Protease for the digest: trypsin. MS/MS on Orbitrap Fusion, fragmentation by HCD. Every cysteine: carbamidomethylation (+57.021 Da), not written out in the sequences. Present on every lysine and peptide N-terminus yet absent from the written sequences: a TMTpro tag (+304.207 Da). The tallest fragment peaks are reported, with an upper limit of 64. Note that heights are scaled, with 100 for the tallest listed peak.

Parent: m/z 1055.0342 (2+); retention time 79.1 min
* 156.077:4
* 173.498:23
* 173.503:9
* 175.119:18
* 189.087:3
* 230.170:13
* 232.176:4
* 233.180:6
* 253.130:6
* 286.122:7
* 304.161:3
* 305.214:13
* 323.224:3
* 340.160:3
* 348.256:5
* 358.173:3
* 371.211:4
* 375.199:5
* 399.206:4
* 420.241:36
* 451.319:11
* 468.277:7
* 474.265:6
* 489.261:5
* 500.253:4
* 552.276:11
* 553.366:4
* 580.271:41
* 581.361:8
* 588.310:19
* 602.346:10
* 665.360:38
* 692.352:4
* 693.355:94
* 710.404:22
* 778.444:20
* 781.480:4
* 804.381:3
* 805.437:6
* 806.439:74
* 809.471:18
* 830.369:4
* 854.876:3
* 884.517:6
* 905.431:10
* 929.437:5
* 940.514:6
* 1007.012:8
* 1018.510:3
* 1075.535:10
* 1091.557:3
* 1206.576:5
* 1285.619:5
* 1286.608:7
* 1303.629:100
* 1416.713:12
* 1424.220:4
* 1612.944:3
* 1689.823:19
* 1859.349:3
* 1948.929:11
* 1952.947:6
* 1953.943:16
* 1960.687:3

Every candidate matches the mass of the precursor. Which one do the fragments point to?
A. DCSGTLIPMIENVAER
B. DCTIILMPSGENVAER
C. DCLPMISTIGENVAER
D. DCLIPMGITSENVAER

D = DCLIPMGITSENVAER. Series b and y, matched ions: 8 for A, 8 for B, 11 for C and 18 for D.

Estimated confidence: 0.99
Matched peaks: 175.119 = y1; 304.161 = y2; 375.199 = y3; 474.265 = y4; 588.310 = y5; 804.381 = y7; 905.431 = y8; 1018.510 = y9; 1075.535 = y10; 1206.576 = y11; 1303.629 = y12; 1416.713 = y13; 1689.823 = y15; 420.241 = b1; 580.271 = b2; 693.355 = b3; 806.439 = b4; 1091.557 = b7; 358.173 = y3-NH3; 1285.619 = y12-H2O; 1286.608 = y12-NH3; 552.276 = a2; 665.360 = a3; 778.444 = a4; 189.087 = internal TS; 286.122 = internal PMG; 399.206 = internal IPMG; 500.253 = internal PMGIT; 305.214 = tag ion